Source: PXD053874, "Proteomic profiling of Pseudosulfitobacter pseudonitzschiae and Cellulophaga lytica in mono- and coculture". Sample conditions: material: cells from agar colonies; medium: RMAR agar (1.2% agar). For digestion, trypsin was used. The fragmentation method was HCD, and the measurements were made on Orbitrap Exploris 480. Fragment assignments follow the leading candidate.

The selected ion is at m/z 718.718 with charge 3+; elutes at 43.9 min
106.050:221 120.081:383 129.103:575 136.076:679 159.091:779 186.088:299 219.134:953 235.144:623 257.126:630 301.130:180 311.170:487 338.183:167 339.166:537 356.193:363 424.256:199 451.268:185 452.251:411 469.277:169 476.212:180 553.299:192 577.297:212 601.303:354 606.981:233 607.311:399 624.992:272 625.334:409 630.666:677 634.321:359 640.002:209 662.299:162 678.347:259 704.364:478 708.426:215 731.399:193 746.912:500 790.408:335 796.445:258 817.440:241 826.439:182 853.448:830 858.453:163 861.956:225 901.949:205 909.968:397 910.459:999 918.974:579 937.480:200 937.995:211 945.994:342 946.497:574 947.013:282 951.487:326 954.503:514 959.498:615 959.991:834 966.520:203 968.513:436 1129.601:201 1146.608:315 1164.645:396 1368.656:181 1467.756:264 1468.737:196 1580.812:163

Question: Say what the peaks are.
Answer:
y1 +S	106.050
y2 +I	219.134
b2 +QG	186.088
b3 +A	257.126
b4 +V	356.193
b5 +I	469.277
b11	1146.608
b15 2+	861.956
b16 2+ +N	918.974
b17 2+ +V	968.513
y9-H2O 2+	577.297
y10-NH3 2+	634.321
b4-H2O	338.183
b4-NH3	339.166
b5-H2O	451.268
b5-NH3	452.251
b6-NH3	553.299
b9-NH3	853.448
b10-NH3	966.520
b11-NH3	1129.601
b16-H2O 2+	909.968
b16-NH3 2+	910.459
b17-H2O 2+	959.498
b17-NH3 2+	959.991
int FDNV	476.212
immonium F	120.081
immonium Y	136.076
immonium W	159.091

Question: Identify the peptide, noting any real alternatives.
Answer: QGAVITKGDLYKWFDNVIS
Certainty: secure

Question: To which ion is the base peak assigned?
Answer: The ion at m/z 910.459 is b16-NH3 2+, corresponding to the first 16 residues (QGAVITKGDLYKWFDN), charge 2+ after loss of ammonia.

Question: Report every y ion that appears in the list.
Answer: y1 and y2.

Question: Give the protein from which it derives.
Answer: Histidyl-tRNA synthetase (Celly_0307, F0RHN3, Cellulophaga lytica), residues 138 to 156.